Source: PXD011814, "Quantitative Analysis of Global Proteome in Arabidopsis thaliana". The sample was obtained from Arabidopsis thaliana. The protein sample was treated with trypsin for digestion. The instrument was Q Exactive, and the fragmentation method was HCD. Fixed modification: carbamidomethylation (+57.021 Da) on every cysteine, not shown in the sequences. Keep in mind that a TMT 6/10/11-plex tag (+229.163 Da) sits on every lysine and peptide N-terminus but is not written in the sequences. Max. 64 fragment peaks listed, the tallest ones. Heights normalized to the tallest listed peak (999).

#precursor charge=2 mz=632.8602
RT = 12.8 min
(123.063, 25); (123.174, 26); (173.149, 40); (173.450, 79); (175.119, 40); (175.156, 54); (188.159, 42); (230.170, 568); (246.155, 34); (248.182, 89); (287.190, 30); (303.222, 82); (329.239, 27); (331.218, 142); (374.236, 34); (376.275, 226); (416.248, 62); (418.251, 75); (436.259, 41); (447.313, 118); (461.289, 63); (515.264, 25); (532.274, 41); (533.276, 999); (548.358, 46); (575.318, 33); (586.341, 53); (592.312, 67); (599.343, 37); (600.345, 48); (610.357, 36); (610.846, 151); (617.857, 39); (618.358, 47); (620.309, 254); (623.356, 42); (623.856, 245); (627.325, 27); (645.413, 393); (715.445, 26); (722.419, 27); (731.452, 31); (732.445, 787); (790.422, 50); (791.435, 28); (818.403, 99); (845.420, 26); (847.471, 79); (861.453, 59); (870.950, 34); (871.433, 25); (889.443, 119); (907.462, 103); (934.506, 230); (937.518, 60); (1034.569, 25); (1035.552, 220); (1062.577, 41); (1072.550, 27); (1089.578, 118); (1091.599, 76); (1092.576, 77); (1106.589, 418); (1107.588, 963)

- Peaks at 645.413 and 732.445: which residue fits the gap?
  Spacing 87.032 -> serine (S), residue mass 87.032.

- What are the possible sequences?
  TSDSPTAK
ID confidence: very high

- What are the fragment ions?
  * 230.170 = tag ion
* 303.222 = a1
* 331.218 = b1
* 376.275 = y1
* 418.251 = b2
* 447.313 = y2
* 515.264 = b3-H2O
* 533.276 = b3
* 548.358 = y3
* 592.312 = a4
* 620.309 = b4
* 623.856 = precursor-H2O++
* 645.413 = y4
* 732.445 = y5
* 818.403 = b6
* 847.471 = y6
* 861.453 = a7
* 871.433 = b7-H2O
* 889.443 = b7
* 934.506 = y7

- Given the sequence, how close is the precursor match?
  Compared with the calculated m/z (632.8611), the error amounts to -1.4 ppm.